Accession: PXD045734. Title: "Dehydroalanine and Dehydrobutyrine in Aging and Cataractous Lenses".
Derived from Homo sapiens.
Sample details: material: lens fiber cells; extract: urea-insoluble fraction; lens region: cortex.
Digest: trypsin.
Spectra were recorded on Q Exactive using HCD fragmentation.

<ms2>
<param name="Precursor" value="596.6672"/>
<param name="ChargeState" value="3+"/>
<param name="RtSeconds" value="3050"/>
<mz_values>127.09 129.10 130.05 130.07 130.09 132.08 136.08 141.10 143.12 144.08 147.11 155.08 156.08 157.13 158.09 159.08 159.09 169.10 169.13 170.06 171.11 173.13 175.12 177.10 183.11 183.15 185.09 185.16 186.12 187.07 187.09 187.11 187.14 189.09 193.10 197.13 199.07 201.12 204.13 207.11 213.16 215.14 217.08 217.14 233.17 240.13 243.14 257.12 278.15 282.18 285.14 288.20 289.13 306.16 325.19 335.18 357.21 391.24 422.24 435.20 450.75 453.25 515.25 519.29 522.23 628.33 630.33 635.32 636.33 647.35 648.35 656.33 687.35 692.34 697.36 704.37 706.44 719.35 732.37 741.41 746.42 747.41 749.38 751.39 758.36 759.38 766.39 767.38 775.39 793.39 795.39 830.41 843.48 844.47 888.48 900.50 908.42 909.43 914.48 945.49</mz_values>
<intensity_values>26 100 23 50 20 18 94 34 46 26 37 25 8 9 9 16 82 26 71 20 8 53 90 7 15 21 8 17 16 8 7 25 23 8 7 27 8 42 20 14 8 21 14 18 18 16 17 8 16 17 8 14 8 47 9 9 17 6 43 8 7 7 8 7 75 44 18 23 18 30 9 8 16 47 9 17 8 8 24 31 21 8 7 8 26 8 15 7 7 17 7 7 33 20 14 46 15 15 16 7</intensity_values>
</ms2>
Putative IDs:
1. [Carbamidomethyl]-IAKEEIFGPVQQIMK, possible, 55%
2. IAK[Carbamidomethyl]EEIFGPVQQIMK, unlikely, 20%
3. IAKEE[Carbamidomethyl]IFGPVQQIMK, unlikely, 5%
4. IAKE[Carbamidomethyl]EIFGPVQQIMK, unlikely, 5%
Protein: Aldehyde dehydrogenase 1A1 (ALDH1A1, P00352); Neutral mass: 1786.980 Da
Fragment matches for the first candidate: 129.10 y1-H2O | 306.16 b5-NH3^2 | 143.12 a1 | 900.50 y8 | 628.33 b5 | 422.24 y7^2 | 147.11 y1 | 843.48 y7 | 741.41 b6 | 647.35 y5 | 746.42 y6 | 130.09 y1-NH3 | 630.33 y5-NH3 | 636.33 y11-H2O^2 | 278.15 y2 | 888.48 b7 | 325.19 int PVQ | 171.11 b1 | 747.41 b13-NH3^2 | 450.75 y8^2 | 945.49 b8 | 519.29 y4 | 453.25 int PVQQ | 391.24 y3